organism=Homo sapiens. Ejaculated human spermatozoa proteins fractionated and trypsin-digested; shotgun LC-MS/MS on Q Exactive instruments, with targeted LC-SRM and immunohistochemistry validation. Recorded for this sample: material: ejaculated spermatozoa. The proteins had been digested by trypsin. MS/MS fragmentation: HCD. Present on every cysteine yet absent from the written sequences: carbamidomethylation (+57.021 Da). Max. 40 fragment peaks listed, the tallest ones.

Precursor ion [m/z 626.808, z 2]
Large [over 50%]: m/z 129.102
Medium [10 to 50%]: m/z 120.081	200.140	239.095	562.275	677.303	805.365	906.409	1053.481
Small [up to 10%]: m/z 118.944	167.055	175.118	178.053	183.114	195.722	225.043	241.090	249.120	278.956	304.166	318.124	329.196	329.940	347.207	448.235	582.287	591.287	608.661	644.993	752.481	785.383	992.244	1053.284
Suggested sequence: AKFTQDNLCR (99%)
Modified residues: only the fixed ones
Molecular formula: C52H85N17O17S
Calculated monoisotopic mass: 1251.6030 Da
Share of listed intensity explained: 54%
Backbone bonds with an ion: 8 of 9
Organism: Homo sapiens
Fragment matches: y(1) at 175.118, y(3) at 448.235, y(4) at 562.275, y(5) at 677.303, y(6) at 805.365, y(7) at 906.409, y(8) at 1053.481, y(9)^2 at 591.287, b(2) at 200.140, b(3) at 347.207, y(2)-NH3 at 318.124, y(9)-H2O^2 at 582.287, b(2)-NH3 at 183.114, b(3)-H2O at 329.196, F immonium at 120.081